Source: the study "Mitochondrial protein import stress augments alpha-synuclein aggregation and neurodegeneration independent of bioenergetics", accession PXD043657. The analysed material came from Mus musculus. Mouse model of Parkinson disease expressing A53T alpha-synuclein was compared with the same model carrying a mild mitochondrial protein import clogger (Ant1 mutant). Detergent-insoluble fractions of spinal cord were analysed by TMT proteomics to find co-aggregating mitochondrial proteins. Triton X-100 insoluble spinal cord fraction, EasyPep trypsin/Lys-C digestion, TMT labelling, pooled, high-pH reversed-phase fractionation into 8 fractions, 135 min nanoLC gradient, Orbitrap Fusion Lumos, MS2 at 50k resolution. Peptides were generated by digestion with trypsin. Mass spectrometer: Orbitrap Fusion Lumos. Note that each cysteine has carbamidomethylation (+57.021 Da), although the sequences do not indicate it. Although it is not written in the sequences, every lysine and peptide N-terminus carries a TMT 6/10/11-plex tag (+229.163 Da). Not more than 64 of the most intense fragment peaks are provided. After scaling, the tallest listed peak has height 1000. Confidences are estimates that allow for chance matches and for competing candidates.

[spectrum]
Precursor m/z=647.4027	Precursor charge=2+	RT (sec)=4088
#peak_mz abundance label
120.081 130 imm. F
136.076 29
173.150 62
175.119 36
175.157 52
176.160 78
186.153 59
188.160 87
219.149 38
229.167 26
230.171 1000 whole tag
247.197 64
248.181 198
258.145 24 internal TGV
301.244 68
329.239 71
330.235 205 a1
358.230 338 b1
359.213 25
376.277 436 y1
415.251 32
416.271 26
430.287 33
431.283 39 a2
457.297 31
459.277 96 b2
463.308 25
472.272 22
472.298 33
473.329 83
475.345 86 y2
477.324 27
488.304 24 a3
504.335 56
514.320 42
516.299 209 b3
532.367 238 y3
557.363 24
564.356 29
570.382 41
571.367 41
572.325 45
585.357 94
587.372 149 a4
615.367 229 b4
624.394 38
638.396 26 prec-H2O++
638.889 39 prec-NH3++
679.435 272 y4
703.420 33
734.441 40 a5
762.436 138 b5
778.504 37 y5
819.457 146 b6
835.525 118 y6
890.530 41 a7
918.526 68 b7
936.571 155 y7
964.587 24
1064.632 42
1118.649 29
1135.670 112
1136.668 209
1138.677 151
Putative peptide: QTGVFGVK (confidence 0.99)
Elemental formula: C54[13C]8H102N12[15N]2O15
Theoretical neutral mass: 1292.7858 Da
Precursor mass error: +3.9 ppm
Backbone bonds with an ion: 7 of 7
Observed mass: 1292.791 Da